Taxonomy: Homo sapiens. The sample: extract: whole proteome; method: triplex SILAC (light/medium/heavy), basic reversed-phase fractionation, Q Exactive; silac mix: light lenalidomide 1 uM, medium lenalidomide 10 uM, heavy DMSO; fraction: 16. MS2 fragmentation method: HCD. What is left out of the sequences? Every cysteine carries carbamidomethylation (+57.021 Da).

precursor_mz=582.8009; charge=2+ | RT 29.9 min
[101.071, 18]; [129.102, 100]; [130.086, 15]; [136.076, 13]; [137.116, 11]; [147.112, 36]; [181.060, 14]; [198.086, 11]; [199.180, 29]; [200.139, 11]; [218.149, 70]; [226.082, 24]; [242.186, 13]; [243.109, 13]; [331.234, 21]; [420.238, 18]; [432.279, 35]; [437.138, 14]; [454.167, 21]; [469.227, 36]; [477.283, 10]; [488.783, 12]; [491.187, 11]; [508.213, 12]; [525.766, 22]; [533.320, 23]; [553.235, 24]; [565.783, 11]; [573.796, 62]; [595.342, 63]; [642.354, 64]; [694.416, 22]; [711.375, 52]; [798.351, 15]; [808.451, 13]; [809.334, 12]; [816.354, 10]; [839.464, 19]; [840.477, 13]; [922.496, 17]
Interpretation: QNNNVYTIAK, near certain
Modified residues: none
Theoretical neutral mass: 1163.5935 Da
Mass error: -5.4 ppm
Cleavages seen: 8 of 9
Protein: AP-2 complex subunit beta (AP2B1, P63010)
Protein positions: 869-878
Species: Homo sapiens
Measured neutral mass: 1163.587 Da
Stretches of unproven order: Q1-N2
Peak annotations:
101.071 → a1
129.102 → y1-H2O
130.086 → y1-NH3
136.076 → imm(Y)
147.112 → y1
200.139 → y2-H2O
218.149 → y2
226.082 → b2-NH3
243.109 → b2
331.234 → y3
432.279 → y4
454.167 → b4-NH3
553.235 → b5-NH3
573.796 → p-H2O^2
595.342 → y5
694.416 → y6
808.451 → y7
816.354 → b7-H2O
922.496 → y8